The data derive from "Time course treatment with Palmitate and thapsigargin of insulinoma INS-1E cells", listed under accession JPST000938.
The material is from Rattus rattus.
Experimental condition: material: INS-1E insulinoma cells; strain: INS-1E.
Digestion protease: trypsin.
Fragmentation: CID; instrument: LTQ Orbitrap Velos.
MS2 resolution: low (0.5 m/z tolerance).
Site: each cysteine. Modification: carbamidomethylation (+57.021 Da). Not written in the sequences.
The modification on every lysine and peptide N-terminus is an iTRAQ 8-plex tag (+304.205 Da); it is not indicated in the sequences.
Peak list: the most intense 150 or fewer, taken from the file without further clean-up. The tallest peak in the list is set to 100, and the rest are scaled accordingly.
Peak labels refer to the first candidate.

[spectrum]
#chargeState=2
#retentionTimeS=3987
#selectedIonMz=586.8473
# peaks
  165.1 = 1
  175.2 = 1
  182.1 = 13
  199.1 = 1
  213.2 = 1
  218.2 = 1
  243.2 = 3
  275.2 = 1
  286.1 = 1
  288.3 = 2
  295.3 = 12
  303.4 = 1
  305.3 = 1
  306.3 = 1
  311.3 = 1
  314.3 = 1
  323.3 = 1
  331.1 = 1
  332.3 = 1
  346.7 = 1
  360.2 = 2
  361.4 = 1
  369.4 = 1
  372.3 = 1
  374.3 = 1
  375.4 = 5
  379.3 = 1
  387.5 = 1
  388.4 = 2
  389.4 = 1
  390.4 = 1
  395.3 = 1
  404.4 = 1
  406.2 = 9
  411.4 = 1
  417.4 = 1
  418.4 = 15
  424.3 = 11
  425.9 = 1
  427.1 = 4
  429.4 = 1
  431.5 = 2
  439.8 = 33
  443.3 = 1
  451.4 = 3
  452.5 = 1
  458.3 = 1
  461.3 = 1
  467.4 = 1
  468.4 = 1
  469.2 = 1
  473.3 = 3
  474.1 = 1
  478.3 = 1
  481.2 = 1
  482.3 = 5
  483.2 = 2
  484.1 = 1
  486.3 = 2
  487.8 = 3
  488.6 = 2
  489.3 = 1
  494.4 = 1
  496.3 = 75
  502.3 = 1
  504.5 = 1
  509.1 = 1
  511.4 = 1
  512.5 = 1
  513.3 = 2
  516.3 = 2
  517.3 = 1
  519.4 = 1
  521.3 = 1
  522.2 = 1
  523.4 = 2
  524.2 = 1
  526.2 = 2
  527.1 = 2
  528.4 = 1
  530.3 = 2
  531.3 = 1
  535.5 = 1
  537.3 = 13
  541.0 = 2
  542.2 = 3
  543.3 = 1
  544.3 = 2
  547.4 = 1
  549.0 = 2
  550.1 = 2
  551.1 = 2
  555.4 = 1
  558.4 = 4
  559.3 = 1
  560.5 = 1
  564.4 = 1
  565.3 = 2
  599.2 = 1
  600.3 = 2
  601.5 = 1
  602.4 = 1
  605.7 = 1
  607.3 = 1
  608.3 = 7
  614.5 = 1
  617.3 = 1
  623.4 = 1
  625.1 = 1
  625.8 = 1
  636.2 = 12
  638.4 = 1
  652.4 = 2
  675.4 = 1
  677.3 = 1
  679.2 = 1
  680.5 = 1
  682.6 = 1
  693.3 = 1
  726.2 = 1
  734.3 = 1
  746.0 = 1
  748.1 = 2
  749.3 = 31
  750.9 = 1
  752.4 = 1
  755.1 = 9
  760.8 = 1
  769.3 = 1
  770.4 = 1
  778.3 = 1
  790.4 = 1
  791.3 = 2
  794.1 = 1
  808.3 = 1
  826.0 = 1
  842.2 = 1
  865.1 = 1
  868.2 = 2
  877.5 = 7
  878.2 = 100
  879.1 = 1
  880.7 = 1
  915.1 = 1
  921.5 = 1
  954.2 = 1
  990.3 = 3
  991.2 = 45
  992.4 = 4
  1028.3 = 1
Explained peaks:
| m/z | ion |
|---|---|
| 182.1 | y1 |
| 295.3 | y2 |
| 406.2 | y3-H2O |
| 418.4 | b1 |
| 424.3 | y3 |
| 537.3 | y4 or a2 |
| 636.2 | b3 |
| 749.3 | b4 |
| 755.1 | y6 |
| 878.2 | b5 |
| 879.1 | b5 M+1 |
Putative IDs:
1. LFAIEIY: 99%
Mods: only the fixed ones
Chemical formula: C51[13C]7H89N10[15N]O14
Precursor mass error: +0.4 ppm
Intensity explained: 39%
From protein: Cytoskeleton-associated protein 5 (Ckap5, A0A8I6ALB1)
Peptide ends: one end was not made by the enzyme
Order taken from the database: F2-A3